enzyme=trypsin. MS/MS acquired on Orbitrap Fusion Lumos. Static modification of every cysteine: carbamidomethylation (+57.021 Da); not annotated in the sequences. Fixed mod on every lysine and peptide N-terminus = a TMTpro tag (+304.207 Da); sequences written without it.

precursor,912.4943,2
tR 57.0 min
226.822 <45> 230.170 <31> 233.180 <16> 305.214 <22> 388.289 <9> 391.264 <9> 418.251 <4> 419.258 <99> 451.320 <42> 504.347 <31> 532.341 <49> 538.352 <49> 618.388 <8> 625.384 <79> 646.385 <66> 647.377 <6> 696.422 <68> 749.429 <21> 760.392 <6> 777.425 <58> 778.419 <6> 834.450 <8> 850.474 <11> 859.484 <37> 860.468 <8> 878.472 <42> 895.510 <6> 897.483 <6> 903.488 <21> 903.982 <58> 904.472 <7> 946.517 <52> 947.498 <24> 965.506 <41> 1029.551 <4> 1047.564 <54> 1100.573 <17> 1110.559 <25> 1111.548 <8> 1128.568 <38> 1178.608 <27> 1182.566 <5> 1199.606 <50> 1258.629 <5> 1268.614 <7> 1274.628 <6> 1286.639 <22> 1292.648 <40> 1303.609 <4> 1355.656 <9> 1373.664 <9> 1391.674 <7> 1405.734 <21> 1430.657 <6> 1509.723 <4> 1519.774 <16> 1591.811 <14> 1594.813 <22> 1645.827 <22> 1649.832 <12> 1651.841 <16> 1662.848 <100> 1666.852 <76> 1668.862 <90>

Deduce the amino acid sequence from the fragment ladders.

Converting the precursor at m/z 912.4943 (2+) to neutral mass gives 1822.974 Da.

For the y series, read from the C-terminus and start from water plus a proton (19.018):
y1 451.320: +432.302 = K(+304.21)
y2 538.352: +87.032 = S
y3 625.384: +87.032 = S
y4 696.422: +71.038 = A
y5 859.484: +163.062 = Y
y6 946.517: +87.033 = S
y7 1047.564: +101.047 = T
y8 1178.608: +131.044 = M
y9 1292.648: +114.040 = N
y10 1405.734: +113.086 = L/I
From: last y ion; to: whole peptide (MH+); difference: 418.25 = N with the terminal +304.21

In the b series, reading runs from the N-terminus and begins at a proton (1.007):
b1 419.258: +418.251 = N with the terminal +304.21
b2 532.341: +113.083 = L/I
b3 646.385: +114.044 = N
b4 777.425: +131.040 = M
b5 878.472: +101.047 = T
b6 965.506: +87.034 = S
b7 1128.568: +163.062 = Y
b8 1199.606: +71.038 = A
b9 1286.639: +87.033 = S
b10 1373.664: +87.025 = S
From the last b ion to the whole peptide (MH+ - H2O): 432.31 = K(+304.21)

Peptide matched to the spectrum: NINMTSYASSK, computed mass 1822.974 Da. The mass differences alone cannot distinguish L from I.

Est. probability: 0.99
Peak identities: 451.320 (y1), 538.352 (y2), 625.384 (y3), 696.422 (y4), 859.484 (y5), 946.517 (y6), 1047.564 (y7), 1178.608 (y8), 1292.648 (y9), 1405.734 (y10), 419.258 (b1), 532.341 (b2), 646.385 (b3), 777.425 (b4), 878.472 (b5), 965.506 (b6), 1128.568 (b7), 1199.606 (b8), 1286.639 (b9), 1373.664 (b10), 1029.551 (y7-H2O), 1274.628 (y9-H2O), 760.392 (b4-NH3), 860.468 (b5-H2O), 947.498 (b6-H2O), 1110.559 (b7-H2O), 1111.548 (b7-NH3), 1355.656 (b10-H2O), 391.264 (a1), 504.347 (a2), 618.388 (a3), 749.429 (a4), 850.474 (a5), 1100.573 (a7), 903.488 (precursor-H2O++), 903.982 (precursor-NH3++), 305.214 (whole tag)